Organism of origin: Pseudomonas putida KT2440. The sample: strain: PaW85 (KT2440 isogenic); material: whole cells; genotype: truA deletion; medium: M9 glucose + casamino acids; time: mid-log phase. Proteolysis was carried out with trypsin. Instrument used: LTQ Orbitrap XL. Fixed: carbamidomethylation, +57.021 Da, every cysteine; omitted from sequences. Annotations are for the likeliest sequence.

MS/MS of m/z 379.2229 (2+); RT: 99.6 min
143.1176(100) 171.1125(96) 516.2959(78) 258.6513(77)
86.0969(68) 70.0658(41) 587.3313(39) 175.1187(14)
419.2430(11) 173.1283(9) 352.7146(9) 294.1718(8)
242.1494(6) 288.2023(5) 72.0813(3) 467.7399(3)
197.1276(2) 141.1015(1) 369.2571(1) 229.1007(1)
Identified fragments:
- 70.0658: immonium P
- 86.0969: immonium L/I
- 143.1176: a2
- 171.1125: b2
- 175.1187: y1
- 229.1007: internal PM
- 242.1494: b3
- 258.6513: y4^2
- 288.2023: y2
- 294.1718: y5^2
- 419.2430: y3
- 516.2959: y4
- 587.3313: y5
Potential peptides:
- GLAPMLR - 99%
PTMs: none
Elemental formula: C33H60N10O8S
Monoisotopic mass: 756.4316 Da
Mass error: -0.5 ppm
Explained intensity: 95%
Bond coverage: 5 of 6
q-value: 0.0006
Protein match: Poly(A) polymerase I (pcnB, Q88DX1)
Taxon: Pseudomonas putida
Observed mass: 756.431 Da
Residues whose order the peaks leave open: G1-L2